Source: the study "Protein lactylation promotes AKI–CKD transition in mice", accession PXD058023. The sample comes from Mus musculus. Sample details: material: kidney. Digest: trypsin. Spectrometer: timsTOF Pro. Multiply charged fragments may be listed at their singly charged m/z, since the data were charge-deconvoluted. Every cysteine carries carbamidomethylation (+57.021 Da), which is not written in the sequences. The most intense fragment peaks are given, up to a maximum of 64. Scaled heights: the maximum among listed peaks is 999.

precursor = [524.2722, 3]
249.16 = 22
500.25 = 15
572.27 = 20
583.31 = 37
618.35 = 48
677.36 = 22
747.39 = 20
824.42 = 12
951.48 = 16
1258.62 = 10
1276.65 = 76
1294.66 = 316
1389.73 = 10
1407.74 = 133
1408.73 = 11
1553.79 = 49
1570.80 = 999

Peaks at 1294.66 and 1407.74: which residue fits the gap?
Gap of 113.08 observed, consistent with residue mass 113.08 for leucine or isoleucine (L/I).

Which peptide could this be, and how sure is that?
1. YLEK[hydroxyisobutyryl]GFEDEVKK	0.90

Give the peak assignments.
618.35,y5
747.39,y6
951.48,y8
583.31,y9(2+)
1294.66,y10
1407.74,y11
677.36,b5
824.42,b6
1276.65,y10-H2O
1389.73,y11-H2O
249.16,a2
1570.80,parent

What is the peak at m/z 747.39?
The signal at m/z 747.39 corresponds to y6, namely the last 6 residues (EDEVKK), charge 1+.

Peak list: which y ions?
y5, y6, y8, y9, y10 and y11.

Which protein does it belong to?
eIF5-mimic protein 2 (Bzw1, Q9CQC6), residues 123 to 134.